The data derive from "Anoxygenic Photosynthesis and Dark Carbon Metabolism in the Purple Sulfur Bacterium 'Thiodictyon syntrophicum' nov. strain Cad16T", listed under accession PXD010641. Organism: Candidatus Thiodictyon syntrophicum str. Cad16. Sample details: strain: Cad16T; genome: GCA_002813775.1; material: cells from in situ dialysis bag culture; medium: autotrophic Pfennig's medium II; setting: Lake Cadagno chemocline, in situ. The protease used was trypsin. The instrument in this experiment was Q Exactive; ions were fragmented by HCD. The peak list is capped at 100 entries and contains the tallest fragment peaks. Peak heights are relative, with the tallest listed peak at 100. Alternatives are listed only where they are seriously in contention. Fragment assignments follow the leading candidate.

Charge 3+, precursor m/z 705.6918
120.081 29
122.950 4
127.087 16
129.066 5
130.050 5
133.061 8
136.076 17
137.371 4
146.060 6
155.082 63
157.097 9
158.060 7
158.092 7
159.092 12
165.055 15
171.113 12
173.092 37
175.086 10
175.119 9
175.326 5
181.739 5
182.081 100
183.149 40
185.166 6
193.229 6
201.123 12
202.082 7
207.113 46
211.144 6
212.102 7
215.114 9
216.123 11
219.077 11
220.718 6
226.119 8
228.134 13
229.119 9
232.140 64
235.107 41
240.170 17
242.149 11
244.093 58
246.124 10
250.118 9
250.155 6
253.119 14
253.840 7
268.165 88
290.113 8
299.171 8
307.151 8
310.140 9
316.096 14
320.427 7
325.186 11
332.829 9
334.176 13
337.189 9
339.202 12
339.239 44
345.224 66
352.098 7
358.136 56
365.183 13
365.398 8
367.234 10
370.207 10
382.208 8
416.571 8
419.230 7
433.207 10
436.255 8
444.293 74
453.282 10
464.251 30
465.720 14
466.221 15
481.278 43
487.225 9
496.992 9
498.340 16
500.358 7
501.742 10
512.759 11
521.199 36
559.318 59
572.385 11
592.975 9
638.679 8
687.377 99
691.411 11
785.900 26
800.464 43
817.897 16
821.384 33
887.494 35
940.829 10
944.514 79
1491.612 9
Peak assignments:
a2 127.087
b2 155.082
y1-17 158.092
LG internal 171.113
y1 175.119
PL-28 internal 183.149
SL internal 201.123
PL internal 211.144
NP internal 212.102
y2-17 215.114
y2 232.140
a3 240.170
LQ internal 242.149
QD internal 244.093
b3-18 250.155
b3 268.165
NPI internal 325.186
a4 339.239
y3 345.224
M(ox)GM(ox) internal 352.098
b4 367.234
y4 444.293
a5 453.282
b5-17 464.251
b5 481.278
PIEM(ox) internal 487.225
y5 559.318
y6 687.377
b7 691.411
y15-64^2 785.900
y7 800.464
y15^2 817.897
y8 887.494
y9 944.514
Possible peptides:
  GPLVNPIEM(ox)GM(ox)GSLQDVLGR (confidence 99%)
Calculated monoisotopic mass: 2114.0500 Da
Mass error: +1.7 ppm
Explained intensity: 55%
From protein: Cytochrome-c peroxidase (THSYN_17515, A0A2K8UAI7)
Residues: 122-141
Neutral mass: 2114.054 Da